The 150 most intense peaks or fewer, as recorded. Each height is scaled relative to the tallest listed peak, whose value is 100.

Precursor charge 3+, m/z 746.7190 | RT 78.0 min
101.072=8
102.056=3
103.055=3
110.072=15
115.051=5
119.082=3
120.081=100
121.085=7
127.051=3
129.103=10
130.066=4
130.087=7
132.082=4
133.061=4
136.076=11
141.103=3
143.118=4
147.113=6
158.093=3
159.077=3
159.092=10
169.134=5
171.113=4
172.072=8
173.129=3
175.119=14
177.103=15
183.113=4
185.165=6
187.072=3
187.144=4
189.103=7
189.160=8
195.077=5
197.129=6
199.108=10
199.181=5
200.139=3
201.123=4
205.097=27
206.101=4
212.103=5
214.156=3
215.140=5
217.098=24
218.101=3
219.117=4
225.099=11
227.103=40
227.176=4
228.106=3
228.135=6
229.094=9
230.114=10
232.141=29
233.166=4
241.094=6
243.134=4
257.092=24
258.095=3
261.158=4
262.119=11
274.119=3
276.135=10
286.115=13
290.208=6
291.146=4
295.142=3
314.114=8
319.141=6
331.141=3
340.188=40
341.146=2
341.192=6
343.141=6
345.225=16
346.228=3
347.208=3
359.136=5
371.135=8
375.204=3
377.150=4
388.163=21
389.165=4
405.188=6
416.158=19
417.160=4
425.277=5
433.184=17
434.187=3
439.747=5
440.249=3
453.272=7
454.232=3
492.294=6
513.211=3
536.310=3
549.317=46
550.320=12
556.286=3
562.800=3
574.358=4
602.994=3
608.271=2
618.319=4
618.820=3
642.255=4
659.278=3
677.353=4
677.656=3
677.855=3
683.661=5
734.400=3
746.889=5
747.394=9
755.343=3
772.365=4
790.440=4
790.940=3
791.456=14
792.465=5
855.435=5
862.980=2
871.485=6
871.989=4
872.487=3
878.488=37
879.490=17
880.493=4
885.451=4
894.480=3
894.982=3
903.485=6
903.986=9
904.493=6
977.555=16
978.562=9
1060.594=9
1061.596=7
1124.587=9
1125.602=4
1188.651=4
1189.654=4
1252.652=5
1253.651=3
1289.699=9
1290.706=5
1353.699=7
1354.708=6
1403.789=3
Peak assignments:
101.072	imm. Q
102.056	imm. E
115.051	GG internal
120.081	imm. F
121.085	imm. F 13C
143.118	LG-CO internal
158.093	y1-NH3
171.113	LG internal
172.072	GN internal
175.119	y1
177.103	a2
187.144	LT-CO internal
197.129	LT-H2O internal
199.108	PE-CO internal
199.181	LL-CO internal
205.097	b2
206.101	b2 13C
212.103	NP internal
215.140	LT internal
227.103	PE internal
227.176	LL internal
228.106	PE internal 13C
229.094	GGN internal
230.114	TQ internal
232.141	y2
233.166	FL-CO internal
243.134	EL internal
261.158	FL internal
262.119	b3
286.115	GGGN internal
291.146	a4
319.141	b4
340.188	PEL internal
341.146	NPE internal
341.192	PEL internal 13C
345.225	y3
346.228	y3 13C
375.204	GFLG internal
377.150	TQM[Oxidation] internal
405.188	a5
416.158	b5-NH3
417.160	b5-NH3 13C
433.184	b5
434.187	b5 13C
439.747	y7(2+)
440.249	y7(2+) 13C
453.272	PELL internal
454.232	NPEL internal
492.294	y4
513.211	b6-NH3
549.317	y5
550.320	y5 13C
562.800	y9(2+)
618.319	y10-NH3(2+)
618.820	y10-NH3(2+) 13C
642.255	b7-NH3
659.278	b7
677.353	y11(2+)
677.855	y11(2+) 13C
755.343	b8-NH3
772.365	b8
790.440	y13(2+)
790.940	y13(2+) 13C
791.456	y6
792.465	y6 13C
871.485	y15-CH4SO(2+)
871.989	y15-CH4SO(2+) 13C
872.487	y15-CH4SO(2+) 13C2
878.488	y7
879.490	y7 13C
880.493	y7 13C2
885.451	b9
894.480	y15-H2O(2+)
894.982	y15-H2O(2+) 13C
903.485	y15(2+)
903.986	y15(2+) 13C
904.493	y15(2+) 13C2
977.555	y8
978.562	y8 13C
1060.594	y9-CH4SO
1061.596	y9-CH4SO 13C
1124.587	y9
1188.651	y10-CH4SO
1189.654	y10-CH4SO 13C
1252.652	y10
1253.651	y10 13C
1289.699	y11-CH4SO
1290.706	y11-CH4SO 13C
1353.699	y11
1354.708	y11 13C
Peptide call: FGGGNPELLTQM[Oxidation]VSK[GG]GFLGR
P(correct): 0.99
Mods: oxidation on M12 and a diglycine remnant of ubiquitin on K15 | Chemical formula: C98H156N28O30S | Explained intensity: 70% | From protein: Trifunctional enzyme subunit alpha, mitochondrial (HADHA, P40939) | Residues: 611-630 | Protein's organism: Homo sapiens | Measured neutral mass: 2237.135 Da | Residues whose order the peaks leave open: F1-G2, P6-E7

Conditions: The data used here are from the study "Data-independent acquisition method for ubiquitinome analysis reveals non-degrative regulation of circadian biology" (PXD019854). The sample was sourced from Homo sapiens. The sample: strain: U2OS; material: cells; treatment: MG132 (proteasome inhibitor); dose: 10 µM; time: 4 h; medium: DMEM with 10% fetal bovine serum; extract: diGly (K-ε-GG) antibody enrichment; fraction: pool P1. Proteolytic enzyme: trypsin. The fragmentation method was HCD, and the measurements were made on Q Exactive.